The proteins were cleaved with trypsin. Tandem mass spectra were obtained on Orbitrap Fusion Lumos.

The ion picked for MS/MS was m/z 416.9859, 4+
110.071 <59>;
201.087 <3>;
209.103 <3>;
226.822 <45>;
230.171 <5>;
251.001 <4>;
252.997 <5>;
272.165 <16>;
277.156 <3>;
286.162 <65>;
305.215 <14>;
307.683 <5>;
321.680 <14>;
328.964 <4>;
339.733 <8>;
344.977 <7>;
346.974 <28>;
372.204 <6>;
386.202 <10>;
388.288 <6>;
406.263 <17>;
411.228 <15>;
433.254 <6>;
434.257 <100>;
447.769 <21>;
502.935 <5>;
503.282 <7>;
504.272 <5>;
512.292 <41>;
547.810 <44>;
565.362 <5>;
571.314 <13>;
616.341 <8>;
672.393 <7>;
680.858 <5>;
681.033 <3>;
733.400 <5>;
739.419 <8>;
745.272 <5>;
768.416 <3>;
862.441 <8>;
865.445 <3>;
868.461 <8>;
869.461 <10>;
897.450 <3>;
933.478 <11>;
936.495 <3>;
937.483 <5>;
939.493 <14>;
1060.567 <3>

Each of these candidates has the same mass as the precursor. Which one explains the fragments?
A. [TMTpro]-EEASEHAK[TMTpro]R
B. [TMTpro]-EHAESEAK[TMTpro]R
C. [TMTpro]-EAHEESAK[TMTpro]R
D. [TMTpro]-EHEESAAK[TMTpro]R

B. Tally of matched b and y ions: 5 for A, 12 for B, 9 for C and 8 for D.

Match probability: 0.98
Fragment annotation: 339.733 is y3²⁺ +AK[TMTpro]R; 226.822 is y3³⁺; 447.769 is y5²⁺ +SE; 512.292 is y6²⁺ +E; 547.810 is y7²⁺ +A; 616.341 is y8²⁺ +H; 411.228 is y8³⁺; 434.257 is b1 +[TMTpro]-E; 571.314 is b2 +H; 286.162 is b2²⁺; 321.680 is b3²⁺ +A; 386.202 is b4²⁺ +E; 503.282 is y6-H2O²⁺; 277.156 is b2-H2O²⁺; 406.263 is a1; 201.087 is int AE; 209.103 is int HA; 110.071 is imm. H; 305.215 is whole tag